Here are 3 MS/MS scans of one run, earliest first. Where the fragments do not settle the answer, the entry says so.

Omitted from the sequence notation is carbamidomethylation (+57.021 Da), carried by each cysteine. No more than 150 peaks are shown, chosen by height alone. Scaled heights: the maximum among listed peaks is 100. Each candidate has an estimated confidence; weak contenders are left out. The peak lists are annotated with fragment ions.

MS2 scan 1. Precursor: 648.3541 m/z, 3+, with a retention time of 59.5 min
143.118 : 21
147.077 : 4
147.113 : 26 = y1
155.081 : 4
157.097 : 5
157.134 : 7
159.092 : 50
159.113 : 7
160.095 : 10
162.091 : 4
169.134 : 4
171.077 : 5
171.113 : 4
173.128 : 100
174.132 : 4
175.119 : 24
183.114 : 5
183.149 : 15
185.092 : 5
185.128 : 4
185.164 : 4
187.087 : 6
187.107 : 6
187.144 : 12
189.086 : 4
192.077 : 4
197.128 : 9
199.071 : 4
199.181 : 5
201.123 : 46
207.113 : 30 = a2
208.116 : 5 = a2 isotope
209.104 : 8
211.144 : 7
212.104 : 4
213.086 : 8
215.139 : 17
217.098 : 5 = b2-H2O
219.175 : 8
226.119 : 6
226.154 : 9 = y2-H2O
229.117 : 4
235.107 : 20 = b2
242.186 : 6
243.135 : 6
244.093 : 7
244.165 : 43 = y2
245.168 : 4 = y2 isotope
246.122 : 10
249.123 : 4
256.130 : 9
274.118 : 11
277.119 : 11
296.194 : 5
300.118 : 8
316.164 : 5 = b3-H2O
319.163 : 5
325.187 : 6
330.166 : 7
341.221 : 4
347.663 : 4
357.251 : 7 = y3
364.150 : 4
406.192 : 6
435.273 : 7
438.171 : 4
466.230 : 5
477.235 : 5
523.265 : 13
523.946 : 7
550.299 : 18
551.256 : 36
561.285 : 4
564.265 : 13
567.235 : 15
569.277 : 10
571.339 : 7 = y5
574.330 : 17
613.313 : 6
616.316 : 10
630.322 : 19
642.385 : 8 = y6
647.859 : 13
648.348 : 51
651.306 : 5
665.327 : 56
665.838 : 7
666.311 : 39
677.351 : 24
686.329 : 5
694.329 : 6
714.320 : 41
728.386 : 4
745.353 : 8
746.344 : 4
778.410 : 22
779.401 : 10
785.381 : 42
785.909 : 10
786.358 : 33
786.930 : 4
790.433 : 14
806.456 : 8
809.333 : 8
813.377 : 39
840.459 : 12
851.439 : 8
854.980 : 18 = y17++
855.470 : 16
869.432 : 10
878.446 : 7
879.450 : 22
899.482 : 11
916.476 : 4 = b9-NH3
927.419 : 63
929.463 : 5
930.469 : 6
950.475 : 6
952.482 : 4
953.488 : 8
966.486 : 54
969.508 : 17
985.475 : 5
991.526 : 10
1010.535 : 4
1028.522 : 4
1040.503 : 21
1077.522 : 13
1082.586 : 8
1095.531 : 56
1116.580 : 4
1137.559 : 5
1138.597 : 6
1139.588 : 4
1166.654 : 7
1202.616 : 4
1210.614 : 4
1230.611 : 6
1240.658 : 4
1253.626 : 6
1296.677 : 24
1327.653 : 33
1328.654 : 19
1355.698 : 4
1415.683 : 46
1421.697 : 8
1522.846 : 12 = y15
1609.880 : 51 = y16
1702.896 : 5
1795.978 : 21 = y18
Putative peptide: FSVSGLK(me)AEGPDVAVDLPK (very low, 30%) / FSVSGLKAE(me)GPDVAVDLPK (very low, 25%) / FSVSGLKAEGPD(me)VAVDLPK (very low, 20%) / other (very low, 25%)
Measured neutral mass: 1942.040 Da

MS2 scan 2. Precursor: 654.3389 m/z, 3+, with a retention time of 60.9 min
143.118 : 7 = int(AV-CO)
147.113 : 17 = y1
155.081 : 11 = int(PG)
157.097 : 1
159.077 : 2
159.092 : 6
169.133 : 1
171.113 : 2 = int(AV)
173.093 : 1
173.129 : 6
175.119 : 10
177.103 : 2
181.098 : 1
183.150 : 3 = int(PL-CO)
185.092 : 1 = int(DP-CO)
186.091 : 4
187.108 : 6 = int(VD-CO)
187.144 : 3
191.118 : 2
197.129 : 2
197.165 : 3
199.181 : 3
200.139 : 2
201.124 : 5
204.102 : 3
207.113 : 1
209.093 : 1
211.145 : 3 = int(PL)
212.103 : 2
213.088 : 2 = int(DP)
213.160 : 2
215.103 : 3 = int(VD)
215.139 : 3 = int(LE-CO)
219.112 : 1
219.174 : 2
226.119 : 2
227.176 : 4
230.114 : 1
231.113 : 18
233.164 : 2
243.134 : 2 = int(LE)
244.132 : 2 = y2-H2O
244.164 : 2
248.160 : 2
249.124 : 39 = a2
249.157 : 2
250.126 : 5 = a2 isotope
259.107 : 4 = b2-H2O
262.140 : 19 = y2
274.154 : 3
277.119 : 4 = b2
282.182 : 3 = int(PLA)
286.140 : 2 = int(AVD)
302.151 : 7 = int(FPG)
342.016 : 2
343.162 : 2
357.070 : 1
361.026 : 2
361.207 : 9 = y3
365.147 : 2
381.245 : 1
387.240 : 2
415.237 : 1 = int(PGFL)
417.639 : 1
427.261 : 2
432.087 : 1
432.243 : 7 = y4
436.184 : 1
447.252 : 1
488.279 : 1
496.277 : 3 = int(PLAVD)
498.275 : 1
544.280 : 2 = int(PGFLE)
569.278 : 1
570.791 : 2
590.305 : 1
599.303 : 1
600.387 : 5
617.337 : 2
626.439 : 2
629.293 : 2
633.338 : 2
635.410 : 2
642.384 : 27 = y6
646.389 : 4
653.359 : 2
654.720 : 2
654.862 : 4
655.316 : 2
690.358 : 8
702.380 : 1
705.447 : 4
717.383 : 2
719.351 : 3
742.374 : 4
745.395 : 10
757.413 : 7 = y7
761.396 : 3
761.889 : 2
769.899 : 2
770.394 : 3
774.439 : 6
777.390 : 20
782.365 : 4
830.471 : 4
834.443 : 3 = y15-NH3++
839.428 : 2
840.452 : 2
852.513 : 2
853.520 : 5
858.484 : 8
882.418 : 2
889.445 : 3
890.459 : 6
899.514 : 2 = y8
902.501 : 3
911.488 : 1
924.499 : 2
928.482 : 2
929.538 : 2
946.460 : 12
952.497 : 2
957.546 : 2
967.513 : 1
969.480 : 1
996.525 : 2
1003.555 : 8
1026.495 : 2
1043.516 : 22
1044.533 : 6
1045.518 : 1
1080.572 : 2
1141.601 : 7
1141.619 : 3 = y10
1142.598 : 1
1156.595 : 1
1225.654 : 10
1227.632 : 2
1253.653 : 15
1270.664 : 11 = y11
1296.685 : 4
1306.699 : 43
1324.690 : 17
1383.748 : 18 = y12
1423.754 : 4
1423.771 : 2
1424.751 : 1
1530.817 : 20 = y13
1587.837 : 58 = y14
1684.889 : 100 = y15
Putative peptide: EFPGFLENQK(me)DPLAVDK (high, 90%)
Measured neutral mass: 1959.995 Da; Order taken from the database: E1-F2, N8-Q9, P12-L13

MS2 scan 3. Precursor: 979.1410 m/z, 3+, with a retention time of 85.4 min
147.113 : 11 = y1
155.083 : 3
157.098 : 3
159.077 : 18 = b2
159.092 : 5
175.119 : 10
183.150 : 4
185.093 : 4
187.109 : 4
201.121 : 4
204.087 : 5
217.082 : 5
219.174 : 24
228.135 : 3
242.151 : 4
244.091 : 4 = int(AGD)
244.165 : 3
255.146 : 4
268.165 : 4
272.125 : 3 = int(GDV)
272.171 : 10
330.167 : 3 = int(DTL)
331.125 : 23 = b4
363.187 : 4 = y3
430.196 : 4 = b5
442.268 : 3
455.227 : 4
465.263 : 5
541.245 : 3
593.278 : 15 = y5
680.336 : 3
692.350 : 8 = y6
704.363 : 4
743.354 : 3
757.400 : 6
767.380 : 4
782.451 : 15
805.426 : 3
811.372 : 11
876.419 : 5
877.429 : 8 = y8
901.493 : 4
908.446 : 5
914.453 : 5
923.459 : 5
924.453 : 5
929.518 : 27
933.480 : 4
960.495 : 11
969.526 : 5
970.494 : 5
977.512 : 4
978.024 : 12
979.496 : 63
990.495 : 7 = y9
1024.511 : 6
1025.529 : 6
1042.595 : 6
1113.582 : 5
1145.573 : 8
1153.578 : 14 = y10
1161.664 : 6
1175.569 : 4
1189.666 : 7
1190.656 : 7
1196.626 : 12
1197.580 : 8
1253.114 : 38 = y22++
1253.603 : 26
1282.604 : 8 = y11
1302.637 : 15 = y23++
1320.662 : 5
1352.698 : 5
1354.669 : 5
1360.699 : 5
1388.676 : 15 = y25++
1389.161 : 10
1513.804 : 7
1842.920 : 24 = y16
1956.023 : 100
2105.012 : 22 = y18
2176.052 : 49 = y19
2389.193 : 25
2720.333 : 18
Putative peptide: SAGDVDTLAFDGRTFVEYLNAVTESEK isolated at M+1 (very high, 99%)
Measured neutral mass: 2934.401 Da (M+1 peak); Order taken from the database: S1-A2, G3-D4, D6-L8, F10-D11, G12-V16, N20-A21, T23-E24, S25-E26

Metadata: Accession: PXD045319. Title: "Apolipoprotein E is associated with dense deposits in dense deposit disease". Taxonomy: Homo sapiens. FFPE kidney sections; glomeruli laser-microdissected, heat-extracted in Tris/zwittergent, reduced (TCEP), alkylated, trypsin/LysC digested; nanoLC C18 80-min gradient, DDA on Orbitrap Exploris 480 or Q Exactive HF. Sample conditions: material: laser-microdissected glomeruli (FFPE kidney biopsy); clinical group: C3 glomerulonephritis. Enzymatic digestion was performed using trypsin.